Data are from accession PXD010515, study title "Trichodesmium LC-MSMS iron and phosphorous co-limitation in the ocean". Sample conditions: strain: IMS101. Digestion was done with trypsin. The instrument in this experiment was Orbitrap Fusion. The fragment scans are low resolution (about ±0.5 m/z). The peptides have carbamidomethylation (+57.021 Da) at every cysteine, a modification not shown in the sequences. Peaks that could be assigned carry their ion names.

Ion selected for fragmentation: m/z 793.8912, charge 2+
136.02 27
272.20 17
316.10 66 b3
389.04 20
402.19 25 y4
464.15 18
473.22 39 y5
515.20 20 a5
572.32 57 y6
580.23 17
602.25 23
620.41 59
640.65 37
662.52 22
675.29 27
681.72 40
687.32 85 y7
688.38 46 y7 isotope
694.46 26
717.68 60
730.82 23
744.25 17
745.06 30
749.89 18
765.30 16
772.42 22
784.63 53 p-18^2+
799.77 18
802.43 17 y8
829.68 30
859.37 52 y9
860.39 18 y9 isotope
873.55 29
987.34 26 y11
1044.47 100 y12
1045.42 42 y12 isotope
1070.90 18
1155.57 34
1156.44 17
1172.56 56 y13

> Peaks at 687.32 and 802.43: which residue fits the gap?
The gap comes to 115.11. The residue that fits is aspartate (D), residue mass 115.03.

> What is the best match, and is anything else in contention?
SDLVQGGAGDDVALGGR (99%)

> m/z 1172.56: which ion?
The signal at m/z 1172.56 is annotated y13: the last 13 residues (QGGAGDDVALGGR), charge 1+.

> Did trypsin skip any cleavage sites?
None present.

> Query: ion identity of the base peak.
m/z: 1044.47 | Ion: y12 | Description: the last 12 residues (GGAGDDVALGGR), charge 1+

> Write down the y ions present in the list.
y4, y5, y6, y7, y8, y9, y11, y12 and y13.